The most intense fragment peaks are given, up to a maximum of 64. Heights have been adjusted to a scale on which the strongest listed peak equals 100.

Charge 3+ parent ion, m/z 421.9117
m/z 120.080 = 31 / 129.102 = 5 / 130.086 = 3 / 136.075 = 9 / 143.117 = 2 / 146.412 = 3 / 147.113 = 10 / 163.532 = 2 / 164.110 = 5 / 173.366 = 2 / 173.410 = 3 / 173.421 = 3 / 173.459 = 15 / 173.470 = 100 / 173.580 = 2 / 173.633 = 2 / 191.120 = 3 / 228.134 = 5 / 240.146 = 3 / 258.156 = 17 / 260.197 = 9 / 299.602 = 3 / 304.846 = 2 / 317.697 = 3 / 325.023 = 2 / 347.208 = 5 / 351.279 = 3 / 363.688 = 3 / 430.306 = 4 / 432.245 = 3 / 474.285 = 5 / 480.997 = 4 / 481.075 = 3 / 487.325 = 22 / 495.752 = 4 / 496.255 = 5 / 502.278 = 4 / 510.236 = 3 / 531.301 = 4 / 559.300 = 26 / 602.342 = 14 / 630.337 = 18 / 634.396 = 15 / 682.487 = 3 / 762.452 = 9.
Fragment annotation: imm. F at 120.080; y1-H2O at 129.102; y1-NH3 at 130.086; y1 at 147.113; int(GGL) at 228.134; b2-H2O at 240.146; b2 at 258.156; y2 at 260.197; y6++ at 317.697; y4 at 430.306; a4 at 474.285; y5 at 487.325; b4 at 502.278; a5 at 531.301; b5 at 559.300; a6 at 602.342; b6 at 630.337; y6 at 634.396; y8 at 762.452
Proposed sequence: RTPFGAFGGLLK
Posterior probability: 99%
Modified residues: none | Source protein: Acetyl-CoA acyltransferase 2 (ACAA2, A0A8D0NUH5) | Organism: Sus scrofa

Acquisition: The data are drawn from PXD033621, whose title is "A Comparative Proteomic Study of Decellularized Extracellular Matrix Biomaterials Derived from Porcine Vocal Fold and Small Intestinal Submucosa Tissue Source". Derived from Sus scrofa. Vocal fold dECM made by NaCl lysis, nuclease and isopropanol washes, then cryomilling. Lysates run as a single stacking gel band, reduced with DTT, alkylated with iodoacetic acid, trypsin digested. Nano-LC C18 3 h gradient, Orbitrap Fusion, HCD top speed. Recorded for this sample: material: vocal fold; treatment: decellularized. Proteins were proteolysed with trypsin. MS instrument: Orbitrap Fusion.